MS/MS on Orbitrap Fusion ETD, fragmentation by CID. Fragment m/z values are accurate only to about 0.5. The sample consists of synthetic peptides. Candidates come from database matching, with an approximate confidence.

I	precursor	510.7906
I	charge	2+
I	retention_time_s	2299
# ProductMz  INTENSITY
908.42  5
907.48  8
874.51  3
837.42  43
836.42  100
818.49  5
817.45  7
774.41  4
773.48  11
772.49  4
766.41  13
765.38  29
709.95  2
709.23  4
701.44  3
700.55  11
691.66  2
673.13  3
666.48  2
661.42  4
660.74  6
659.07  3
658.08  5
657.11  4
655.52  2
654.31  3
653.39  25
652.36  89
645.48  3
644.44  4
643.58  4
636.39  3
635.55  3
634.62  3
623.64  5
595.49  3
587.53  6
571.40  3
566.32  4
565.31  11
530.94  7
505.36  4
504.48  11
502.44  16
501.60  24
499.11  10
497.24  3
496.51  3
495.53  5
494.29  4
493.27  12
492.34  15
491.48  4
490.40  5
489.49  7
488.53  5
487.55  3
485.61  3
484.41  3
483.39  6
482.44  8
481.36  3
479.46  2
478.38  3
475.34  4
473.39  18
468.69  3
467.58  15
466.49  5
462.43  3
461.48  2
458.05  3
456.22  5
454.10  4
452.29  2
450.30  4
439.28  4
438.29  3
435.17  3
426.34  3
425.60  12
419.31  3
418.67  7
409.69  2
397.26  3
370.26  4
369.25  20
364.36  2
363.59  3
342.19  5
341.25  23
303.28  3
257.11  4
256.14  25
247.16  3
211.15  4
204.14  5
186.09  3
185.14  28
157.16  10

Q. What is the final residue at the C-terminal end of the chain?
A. Residue: lysine (K).

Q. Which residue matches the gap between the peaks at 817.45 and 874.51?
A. Observed difference: 57.06. Matching residue: glycine (G). Residue mass: 57.02.

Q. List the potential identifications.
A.
  LAAISDFVGK (almost certain, 99%)

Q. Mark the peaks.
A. a2 157.16 | b2 185.14 | y2 204.14 | b3 256.14 | y3 303.28 | a4 341.25 | b4 369.25 | b4 13C 370.26 | b5-H2O 438.29 | y4 450.30 | b5 456.22 | p-H2O(2+) 501.60 | y5 565.31 | y5 13C 566.32 | b6 571.40 | y6 652.36 | y6 13C 653.39 | y7 765.38 | y7 13C 766.41 | b8 817.45 | y8 836.42 | y8 13C 837.42 | b9 874.51 | y9 907.48 | y9 13C 908.42